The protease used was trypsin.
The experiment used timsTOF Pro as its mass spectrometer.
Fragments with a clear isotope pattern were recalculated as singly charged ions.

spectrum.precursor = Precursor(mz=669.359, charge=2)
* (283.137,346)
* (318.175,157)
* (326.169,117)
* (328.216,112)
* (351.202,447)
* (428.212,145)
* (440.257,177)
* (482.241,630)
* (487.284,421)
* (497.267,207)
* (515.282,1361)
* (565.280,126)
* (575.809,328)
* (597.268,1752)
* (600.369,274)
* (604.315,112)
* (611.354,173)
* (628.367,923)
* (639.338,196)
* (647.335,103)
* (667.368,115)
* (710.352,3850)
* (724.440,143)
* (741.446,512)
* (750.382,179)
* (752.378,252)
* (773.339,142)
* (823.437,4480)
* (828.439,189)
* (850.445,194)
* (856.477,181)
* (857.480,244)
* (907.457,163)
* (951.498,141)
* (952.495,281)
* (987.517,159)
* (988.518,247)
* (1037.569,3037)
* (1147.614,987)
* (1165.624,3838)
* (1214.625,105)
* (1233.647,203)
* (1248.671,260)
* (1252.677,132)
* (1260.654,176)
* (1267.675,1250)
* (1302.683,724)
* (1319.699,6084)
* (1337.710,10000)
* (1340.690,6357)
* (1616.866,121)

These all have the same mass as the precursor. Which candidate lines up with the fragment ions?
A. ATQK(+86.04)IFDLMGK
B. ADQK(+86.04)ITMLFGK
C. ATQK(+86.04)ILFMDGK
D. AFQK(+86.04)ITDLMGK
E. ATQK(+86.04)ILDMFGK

The answer is E. A count of matched b and y ions gives 6 for A, 2 for B, 8 for C, 0 for D and 12 for E.

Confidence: 0.90
Assignments: 1337.710 = precursor | 823.437 = y7 | 710.352 = y6 | 1165.624 = y9 | 1037.569 = y8 | 597.268 = y5 | 515.282 = b4 | 1147.614 = y9-18 | 628.367 = b5 | 482.241 = y4 | 741.446 = b6 | 351.202 = y3 | 487.284 = a4 | 283.137 = b3-18 | 600.369 = a5 | 1248.671 = y10-18 | 497.267 = b4-18 | 856.477 = b7 | 987.517 = b8